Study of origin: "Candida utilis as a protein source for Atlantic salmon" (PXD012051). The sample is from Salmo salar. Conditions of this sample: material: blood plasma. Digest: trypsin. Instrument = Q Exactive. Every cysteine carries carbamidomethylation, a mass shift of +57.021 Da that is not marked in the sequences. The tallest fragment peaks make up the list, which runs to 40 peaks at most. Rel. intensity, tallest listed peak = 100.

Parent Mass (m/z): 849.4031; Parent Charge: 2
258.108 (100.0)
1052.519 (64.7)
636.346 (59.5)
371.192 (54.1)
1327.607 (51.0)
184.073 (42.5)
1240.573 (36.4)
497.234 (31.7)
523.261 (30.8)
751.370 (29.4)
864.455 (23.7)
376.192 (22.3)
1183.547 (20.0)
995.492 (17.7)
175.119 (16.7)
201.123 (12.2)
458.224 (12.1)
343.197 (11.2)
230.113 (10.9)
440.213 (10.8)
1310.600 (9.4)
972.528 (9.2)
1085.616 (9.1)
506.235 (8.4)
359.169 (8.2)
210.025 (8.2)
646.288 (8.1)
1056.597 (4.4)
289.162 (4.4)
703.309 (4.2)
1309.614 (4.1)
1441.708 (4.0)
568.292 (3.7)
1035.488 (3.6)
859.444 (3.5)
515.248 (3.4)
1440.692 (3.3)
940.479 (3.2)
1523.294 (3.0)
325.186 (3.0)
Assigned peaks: y1 = 175.119; y2 = 289.162; y3 = 376.192; y4 = 523.261; y5 = 636.346; y6 = 751.370; y7 = 864.455; y8 = 995.492; y9 = 1052.519; y10 = 1183.547; y11 = 1240.573; y12 = 1327.607; y13 = 1440.692; b2 = 258.108; b3 = 371.192; b4 = 458.224; b5 = 515.248; b6 = 646.288; b7 = 703.309; y3-NH3 = 359.169; y4-NH3 = 506.235; y9-NH3 = 1035.488; y12-H2O = 1309.614; y12-NH3 = 1310.600; b4-H2O = 440.213; b5-H2O = 497.234; a2 = 230.113; a3 = 343.197; int. LS = 201.123
Putative peptide: [Carbamyl]-DVLSGMGMLDIFSNR
Confidence: highly likely
Not ruled out: none found
PTMs: carbamylation on the N-terminus | Theoretical neutral mass: 1696.7913 Da | Precursor mass error: +0.2 ppm | Backbone bonds with an ion: 13 of 14 | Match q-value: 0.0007 | Protein's organism: Salmo salar